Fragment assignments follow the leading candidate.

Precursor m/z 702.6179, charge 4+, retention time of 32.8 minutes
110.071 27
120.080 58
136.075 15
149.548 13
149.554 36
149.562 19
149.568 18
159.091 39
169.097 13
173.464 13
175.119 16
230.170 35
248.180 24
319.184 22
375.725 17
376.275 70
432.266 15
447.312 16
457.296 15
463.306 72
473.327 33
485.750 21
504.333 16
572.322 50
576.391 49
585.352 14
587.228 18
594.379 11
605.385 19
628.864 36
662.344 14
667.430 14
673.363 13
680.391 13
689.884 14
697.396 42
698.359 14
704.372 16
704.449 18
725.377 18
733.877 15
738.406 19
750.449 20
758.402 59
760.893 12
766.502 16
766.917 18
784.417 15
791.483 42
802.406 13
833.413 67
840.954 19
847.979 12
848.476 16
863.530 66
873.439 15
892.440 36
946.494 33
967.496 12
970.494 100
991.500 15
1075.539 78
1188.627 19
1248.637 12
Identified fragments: y1 175.119, y6 673.363, y7 802.406, y8 873.439, y9 970.494, y9(2+) 485.750, b4(2+) 319.184, b5 750.449, b5(2+) 375.725, b6 863.530, b6(2+) 432.266, b11(2+) 725.377, b12(2+) 760.893, prec-NH3(4+) 698.359, int(PMGWD) 587.228, H immonium 110.071, F immonium 120.080, W immonium 159.091, whole tag 230.170
Peptide: [+229.1629]-GHNVLLPMGWDAFGLPAENAAIER [0.90]
Modified residues: a TMT 6/10/11-plex tag on the N-terminus | Formula: C124[13C]4H196N33[15N]O35S | Calculated mass: 2806.4428 Da | Mass error: -0.1 ppm | Share of listed intensity explained: 31%

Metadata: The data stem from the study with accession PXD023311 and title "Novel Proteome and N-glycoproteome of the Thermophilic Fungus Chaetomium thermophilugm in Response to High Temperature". The sample comes from Thermochaetoides thermophila. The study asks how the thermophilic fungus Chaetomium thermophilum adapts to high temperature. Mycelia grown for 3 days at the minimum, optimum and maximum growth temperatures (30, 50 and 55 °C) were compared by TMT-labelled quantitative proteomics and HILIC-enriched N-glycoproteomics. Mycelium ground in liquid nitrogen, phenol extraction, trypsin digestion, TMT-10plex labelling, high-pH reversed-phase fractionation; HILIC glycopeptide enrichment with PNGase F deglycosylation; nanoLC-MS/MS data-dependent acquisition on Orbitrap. The sample: strain: CGMCC 3.17990; material: mycelium; medium: CCM medium; time: 3 days growth; temperature: 30, 50 and 55 °C mixed in one TMT set; fraction: 9. Peptides were generated by digestion with trypsin. The fragmentation method was HCD, and the measurements were made on Q Exactive Plus.